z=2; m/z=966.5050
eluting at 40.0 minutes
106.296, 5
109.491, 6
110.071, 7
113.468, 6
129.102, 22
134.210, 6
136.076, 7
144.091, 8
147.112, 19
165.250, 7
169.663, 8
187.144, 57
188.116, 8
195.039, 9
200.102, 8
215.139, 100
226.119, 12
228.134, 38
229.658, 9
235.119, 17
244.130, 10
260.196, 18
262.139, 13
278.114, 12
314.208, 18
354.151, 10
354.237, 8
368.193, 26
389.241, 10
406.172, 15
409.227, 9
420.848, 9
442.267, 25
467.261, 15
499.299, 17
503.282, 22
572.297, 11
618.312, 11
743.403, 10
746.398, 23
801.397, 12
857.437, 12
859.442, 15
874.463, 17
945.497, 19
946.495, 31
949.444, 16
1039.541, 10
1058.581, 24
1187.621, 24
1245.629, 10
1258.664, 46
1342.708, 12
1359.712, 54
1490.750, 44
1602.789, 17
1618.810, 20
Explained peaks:
m/z 147.112: y1 +K
m/z 260.196: y2 +L
m/z 389.241: y3 +E
m/z 503.282: y4 +N
m/z 618.312: y5 +D
m/z 746.398: y6 +K
m/z 874.463: y7 +Q
m/z 945.497: y8 +A
m/z 1058.581: y9 +L
m/z 1187.621: y10 +Q[+0.9840]
m/z 1258.664: y11 +A
m/z 1359.712: y12 +T
m/z 1490.750: y13 +M
m/z 1618.810: y14 +Q
m/z 859.442: y15++ +V
m/z 215.139: b2 +TL
m/z 314.208: b3 +V
m/z 442.267: b4 +Q
m/z 129.102: y1-H2O
m/z 857.437: y7-NH3
m/z 801.397: y14-NH3++
m/z 187.144: a2
m/z 200.102: AQ internal
m/z 228.134: VQ internal
m/z 244.130: KD internal
Top hit: TLVQMTAQ[+0.9840]LAQKDNELK
Match confidence: 0.99
Could also be: n/a
Modifications: deamidation on Q8 | Elemental formula: C82H142N22O29S | Calculated mass: 1931.0034 Da | Share of listed intensity explained: 65% | Order taken from the database: T1-L2

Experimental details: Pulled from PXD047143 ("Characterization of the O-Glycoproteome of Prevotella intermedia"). Sample organism: Prevotella intermedia ATCC 25611 = DSM 20706. The sample: strain: ATCC 25611. Peptides were produced with trypsin as the protease. The mass spectrometer was Orbitrap Fusion Lumos.